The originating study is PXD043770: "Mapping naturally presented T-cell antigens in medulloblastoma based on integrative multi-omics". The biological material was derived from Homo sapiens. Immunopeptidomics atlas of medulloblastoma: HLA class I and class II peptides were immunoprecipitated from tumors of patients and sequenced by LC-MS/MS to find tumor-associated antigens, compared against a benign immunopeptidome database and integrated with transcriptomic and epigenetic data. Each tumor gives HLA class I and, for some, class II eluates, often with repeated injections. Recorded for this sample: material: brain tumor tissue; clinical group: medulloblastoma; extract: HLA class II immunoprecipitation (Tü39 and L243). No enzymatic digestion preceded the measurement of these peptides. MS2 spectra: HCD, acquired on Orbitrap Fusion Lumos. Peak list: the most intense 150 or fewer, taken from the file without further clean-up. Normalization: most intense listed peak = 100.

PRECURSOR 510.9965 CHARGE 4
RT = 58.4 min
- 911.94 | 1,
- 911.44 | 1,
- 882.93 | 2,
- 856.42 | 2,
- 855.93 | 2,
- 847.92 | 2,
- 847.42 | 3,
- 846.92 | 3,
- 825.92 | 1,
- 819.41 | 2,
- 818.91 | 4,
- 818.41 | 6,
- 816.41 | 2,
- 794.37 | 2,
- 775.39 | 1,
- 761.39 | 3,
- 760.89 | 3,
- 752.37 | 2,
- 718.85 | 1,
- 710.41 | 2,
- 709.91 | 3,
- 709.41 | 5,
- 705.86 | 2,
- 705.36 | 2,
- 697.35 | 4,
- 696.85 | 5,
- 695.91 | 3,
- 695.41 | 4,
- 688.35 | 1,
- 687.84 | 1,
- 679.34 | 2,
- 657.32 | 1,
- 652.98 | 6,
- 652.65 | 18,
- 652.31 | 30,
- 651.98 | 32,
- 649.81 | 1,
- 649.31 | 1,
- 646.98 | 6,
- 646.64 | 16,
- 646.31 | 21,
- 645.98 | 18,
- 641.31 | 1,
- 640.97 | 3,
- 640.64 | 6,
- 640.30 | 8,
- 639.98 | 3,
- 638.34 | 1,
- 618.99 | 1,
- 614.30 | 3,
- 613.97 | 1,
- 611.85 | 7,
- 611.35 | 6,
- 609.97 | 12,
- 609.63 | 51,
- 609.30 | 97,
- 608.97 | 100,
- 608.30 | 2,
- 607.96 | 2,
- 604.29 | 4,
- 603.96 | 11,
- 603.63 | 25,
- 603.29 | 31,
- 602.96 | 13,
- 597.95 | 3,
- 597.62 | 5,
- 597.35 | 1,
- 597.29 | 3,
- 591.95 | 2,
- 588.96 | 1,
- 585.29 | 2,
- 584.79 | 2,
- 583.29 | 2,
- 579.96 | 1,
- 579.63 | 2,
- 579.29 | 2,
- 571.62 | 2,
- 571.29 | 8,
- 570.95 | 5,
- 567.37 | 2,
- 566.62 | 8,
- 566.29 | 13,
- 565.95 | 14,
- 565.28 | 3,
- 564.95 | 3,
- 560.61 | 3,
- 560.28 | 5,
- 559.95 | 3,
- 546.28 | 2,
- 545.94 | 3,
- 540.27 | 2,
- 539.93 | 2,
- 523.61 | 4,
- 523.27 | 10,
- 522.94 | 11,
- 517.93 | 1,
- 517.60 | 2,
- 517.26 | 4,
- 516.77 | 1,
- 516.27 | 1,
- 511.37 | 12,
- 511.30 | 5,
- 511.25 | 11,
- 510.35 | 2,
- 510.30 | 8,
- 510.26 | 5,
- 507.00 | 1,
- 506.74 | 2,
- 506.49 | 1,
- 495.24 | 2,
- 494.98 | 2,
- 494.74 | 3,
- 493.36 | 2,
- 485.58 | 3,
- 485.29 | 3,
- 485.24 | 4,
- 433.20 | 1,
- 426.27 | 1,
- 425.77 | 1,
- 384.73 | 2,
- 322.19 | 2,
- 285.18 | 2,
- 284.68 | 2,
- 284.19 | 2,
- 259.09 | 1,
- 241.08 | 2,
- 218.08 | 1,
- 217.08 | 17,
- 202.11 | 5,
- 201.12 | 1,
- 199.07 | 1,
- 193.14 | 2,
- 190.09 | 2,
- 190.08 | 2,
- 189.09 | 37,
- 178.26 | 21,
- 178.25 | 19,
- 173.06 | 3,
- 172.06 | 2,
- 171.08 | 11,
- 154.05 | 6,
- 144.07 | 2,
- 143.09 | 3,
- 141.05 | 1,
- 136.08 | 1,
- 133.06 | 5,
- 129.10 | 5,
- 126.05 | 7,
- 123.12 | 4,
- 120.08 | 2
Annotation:
m/z 133.06: y1
m/z 190.08: y2
m/z 433.20: y4
m/z 794.37: y7
m/z 584.79: y10++
m/z 649.31: y11++
m/z 485.24: y12+++
m/z 522.94: y13+++
m/z 565.95: y14+++
m/z 608.97: y15+++
m/z 651.98: y16+++
m/z 217.08: b2
m/z 579.63: b14+++
m/z 173.06: y2-NH3
m/z 640.30: y11-H2O++
m/z 718.85: y12-NH3++
m/z 775.39: y13-NH3++
m/z 199.07: b2-H2O
m/z 189.09: a2
m/z 506.49: prec-H2O++++
m/z 506.74: prec-NH3++++
m/z 241.08: int EE-H2O
m/z 259.09: int EE
m/z 120.08: immonium F
m/z 190.09: a2 iso1
m/z 218.08: b2 iso1
m/z 485.58: y12+++ iso1
m/z 507.00: prec-NH3++++ iso1
m/z 523.27: y13+++ iso1
m/z 523.61: y13+++ iso2
m/z 566.29: y14+++ iso1
m/z 566.62: y14+++ iso2
m/z 579.96: b14+++ iso1
m/z 585.29: y10++ iso1
m/z 609.30: y15+++ iso1
m/z 609.63: y15+++ iso2
m/z 609.97: y15+++ iso3
m/z 649.81: y11++ iso1
m/z 652.31: y16+++ iso1
m/z 652.65: y16+++ iso2
m/z 652.98: y16+++ iso3
Proposed peptides:
#1 SEEEIREAFRVFDKDGN (very high, 99%)
PTMs: none | Molecular formula: C87H133N25O32 | Error: +1.0 ppm | Cleavages seen: 12 of 16 | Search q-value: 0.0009 | Taxon: Homo sapiens | Order taken from the database: A8-R10, V11-D13